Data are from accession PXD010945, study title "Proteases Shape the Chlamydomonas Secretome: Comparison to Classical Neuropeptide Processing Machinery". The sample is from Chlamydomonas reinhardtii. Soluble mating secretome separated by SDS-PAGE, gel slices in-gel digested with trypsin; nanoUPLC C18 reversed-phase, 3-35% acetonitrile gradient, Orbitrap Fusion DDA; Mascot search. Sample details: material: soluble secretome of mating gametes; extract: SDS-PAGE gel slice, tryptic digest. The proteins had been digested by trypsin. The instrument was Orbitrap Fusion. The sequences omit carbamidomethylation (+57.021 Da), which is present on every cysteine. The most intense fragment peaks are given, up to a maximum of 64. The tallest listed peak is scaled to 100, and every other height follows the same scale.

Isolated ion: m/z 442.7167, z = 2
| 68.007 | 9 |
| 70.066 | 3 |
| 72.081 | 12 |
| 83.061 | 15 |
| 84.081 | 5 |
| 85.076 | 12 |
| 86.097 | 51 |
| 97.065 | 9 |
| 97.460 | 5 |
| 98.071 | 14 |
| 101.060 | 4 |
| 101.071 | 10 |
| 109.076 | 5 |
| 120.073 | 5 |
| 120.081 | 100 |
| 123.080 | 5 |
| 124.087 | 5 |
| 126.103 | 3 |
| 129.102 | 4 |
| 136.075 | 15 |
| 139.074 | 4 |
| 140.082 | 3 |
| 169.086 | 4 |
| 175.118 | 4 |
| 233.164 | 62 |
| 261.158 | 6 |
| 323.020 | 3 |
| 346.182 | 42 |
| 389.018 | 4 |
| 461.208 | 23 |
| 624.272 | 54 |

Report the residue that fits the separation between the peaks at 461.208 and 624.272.
The gap equals 163.064 and corresponds to tyrosine (Y), which has a residue mass of 163.063.

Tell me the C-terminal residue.
Arginine, i.e. R.

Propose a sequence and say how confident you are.
FLYDGNR, fairly confident

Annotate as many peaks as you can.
[(175.12, "y1"), (346.18, "y3"), (461.21, "y4"), (624.27, "y5"), (261.16, "b2"), (233.16, "a2"), (86.10, "immonium L/I"), (120.08, "immonium F"), (136.08, "immonium Y")]

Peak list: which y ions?
y1, y3, y4 and y5.

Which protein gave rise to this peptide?
Small ubiquitin-related modifier (CHLRE_16g675861v5, A0A2K3CVV1), residues 61 to 67.